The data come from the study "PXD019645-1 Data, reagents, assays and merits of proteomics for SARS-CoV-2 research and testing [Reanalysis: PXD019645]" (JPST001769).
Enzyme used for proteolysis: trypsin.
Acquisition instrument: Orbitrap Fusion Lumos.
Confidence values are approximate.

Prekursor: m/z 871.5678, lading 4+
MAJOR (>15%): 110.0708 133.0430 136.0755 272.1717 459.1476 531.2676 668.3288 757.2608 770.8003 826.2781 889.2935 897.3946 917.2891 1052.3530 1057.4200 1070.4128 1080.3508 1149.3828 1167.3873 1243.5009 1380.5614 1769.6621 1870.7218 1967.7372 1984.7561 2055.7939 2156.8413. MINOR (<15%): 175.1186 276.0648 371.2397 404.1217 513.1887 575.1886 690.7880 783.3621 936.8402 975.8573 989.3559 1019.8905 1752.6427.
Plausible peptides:
* C[+57.0215]DQHTDC[+57.0215]YSC[+57.0215]TANTNDC[+57.0215]HWC[+57.0215]NDHC[+57.0215]VPR | 99%
Modifications: carbamidomethylation on C1, carbamidomethylation on C7, carbamidomethylation on C10, carbamidomethylation on C17, carbamidomethylation on C20 and carbamidomethylation on C24
Chemical formula: C135H195N47O51S6
Theoretical neutral mass: 3482.2434 Da
Backbone bonds with an ion: 22 of 26
Observed mass: 3482.242 Da
Order not shown by the fragments: C1-D2, H4-D6, N15-D16
Peak identities:
* 668.3288 = y5
* 136.0755 = immonium Y
* 1984.7561 = y15
* 917.2891 = b7
* 2055.7939 = y16
* 1967.7372 = y15-NH3
* 1080.3508 = b8
* 272.1717 = y2
* 1057.4200 = y8
* 1870.7218 = y14
* 1167.3873 = b9
* 1769.6621 = y13
* 1243.5009 = y9
* 1052.3530 = b17(2+)
* 133.0430 = a1
* 889.2935 = a7
* 1149.3828 = b9-H2O
* 757.2608 = b6
* 2156.8413 = y17
* 531.2676 = y4
* 110.0708 = immonium H
* 459.1476 = b7(2+)
* 1070.4128 = y17-NH3(2+)
* 770.8003 = y11(2+)
* 897.3946 = y7
* 1380.5614 = y10
* 1752.6427 = y13-NH3
* 175.1186 = y1
* 371.2397 = y3
* 1019.8905 = y16-NH3(2+)
* 690.7880 = y10(2+)
* 276.0648 = b2
* 404.1217 = b3
* 575.1886 = b9-H2O(2+)
* 783.3621 = y6